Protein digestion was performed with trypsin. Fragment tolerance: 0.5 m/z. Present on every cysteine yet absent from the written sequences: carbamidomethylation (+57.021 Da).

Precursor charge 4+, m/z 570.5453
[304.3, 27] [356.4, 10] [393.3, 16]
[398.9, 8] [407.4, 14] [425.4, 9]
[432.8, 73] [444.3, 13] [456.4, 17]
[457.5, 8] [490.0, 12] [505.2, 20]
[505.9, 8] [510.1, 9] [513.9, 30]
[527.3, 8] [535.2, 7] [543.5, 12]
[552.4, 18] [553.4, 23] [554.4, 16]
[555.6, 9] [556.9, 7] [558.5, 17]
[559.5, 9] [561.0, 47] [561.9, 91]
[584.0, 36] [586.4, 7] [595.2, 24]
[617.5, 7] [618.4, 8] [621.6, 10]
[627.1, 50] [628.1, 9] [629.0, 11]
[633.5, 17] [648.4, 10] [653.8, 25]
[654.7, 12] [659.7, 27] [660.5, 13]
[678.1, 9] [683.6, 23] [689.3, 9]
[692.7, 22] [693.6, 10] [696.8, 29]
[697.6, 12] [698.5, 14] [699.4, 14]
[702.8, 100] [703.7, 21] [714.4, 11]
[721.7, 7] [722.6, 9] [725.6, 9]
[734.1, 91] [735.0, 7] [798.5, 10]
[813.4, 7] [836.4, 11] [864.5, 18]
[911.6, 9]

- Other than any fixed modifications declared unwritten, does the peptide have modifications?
  No modification to report.

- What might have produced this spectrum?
  WGKPNMVTLLLDNHGIADER [near certain]

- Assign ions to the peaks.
  304.3 → y2
407.4 → b7++
513.9 → y9++
586.4 → y5-NH3
627.1 → y11++
683.6 → y12++
702.8 → b19+++
714.4 → b6
734.1 → y13++
813.4 → b7
911.6 → y8

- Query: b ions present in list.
  b6, b7 and b19.

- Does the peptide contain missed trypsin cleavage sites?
  Zero missed sites.

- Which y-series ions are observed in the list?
  y2, y8, y9, y11, y12 and y13.